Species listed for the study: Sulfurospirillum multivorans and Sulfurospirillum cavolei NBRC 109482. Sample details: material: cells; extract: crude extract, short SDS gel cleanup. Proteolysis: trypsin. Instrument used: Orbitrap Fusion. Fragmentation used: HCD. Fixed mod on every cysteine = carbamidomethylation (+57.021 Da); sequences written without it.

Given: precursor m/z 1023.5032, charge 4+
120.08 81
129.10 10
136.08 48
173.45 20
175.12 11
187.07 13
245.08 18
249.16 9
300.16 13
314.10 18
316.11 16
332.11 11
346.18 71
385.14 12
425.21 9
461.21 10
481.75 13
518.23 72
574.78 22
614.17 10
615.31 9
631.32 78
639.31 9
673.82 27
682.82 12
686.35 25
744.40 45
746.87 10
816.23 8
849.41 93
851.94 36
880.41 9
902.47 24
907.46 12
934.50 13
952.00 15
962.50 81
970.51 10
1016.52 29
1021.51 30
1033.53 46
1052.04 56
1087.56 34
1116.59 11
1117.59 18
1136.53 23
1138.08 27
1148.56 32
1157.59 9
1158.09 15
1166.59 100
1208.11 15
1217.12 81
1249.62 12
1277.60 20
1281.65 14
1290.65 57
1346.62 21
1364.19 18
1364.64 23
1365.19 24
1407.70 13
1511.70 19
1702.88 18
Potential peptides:
1. ITRDEAYIADESFFTGTAAEVTPIKDIDNYIIGDGNR, 99%
Mods: none
Elemental formula: C180H276N46O63
Calculated monoisotopic mass: 4089.9807 Da
Mass error: +0.7 ppm
Cleavages seen: 30 of 36
Source protein: Branched-chain-amino-acid aminotransferase (ilvE, A0AA86DX30)
Location: 239-275
Order taken from the database: I1-E5, P23-I24, G35-N36
Assignments:
175.12 → y1
346.18 → y3
461.21 → y4
518.23 → y5
631.32 → y6
744.40 → y7
907.46 → y8
1021.51 → y9
1136.53 → y10
1249.62 → y11
746.87 → y13++
1702.88 → y15
851.94 → y15++
902.47 → y16++
952.00 → y17++
1016.52 → y18++
1052.04 → y19++
1087.56 → y20++
1138.08 → y21++
1166.59 → y22++
1217.12 → y23++
1290.65 → y24++
1407.70 → y26++
615.31 → b5
686.35 → b6
849.41 → b7
425.21 → b7++
962.50 → b8
481.75 → b8++
1033.53 → b9
1148.56 → b10
574.78 → b10++
1277.60 → b11
639.31 → b11++
1364.64 → b12
682.82 → b12++
1511.70 → b13
880.41 → b15++
1364.19 → b25++
1157.59 → y22-H2O++
1158.09 → y22-NH3++
1208.11 → y23-H2O++
1281.65 → y24-H2O++
1346.62 → b12-H2O
673.82 → b12-H2O++
934.50 → a8
187.07 → int. AD
245.08 → int. DE
300.16 → int. IAD
314.10 → int. DES-H2O
316.11 → int. DEA
332.11 → int. DES
120.08 → Imm-F
136.08 → Imm-Y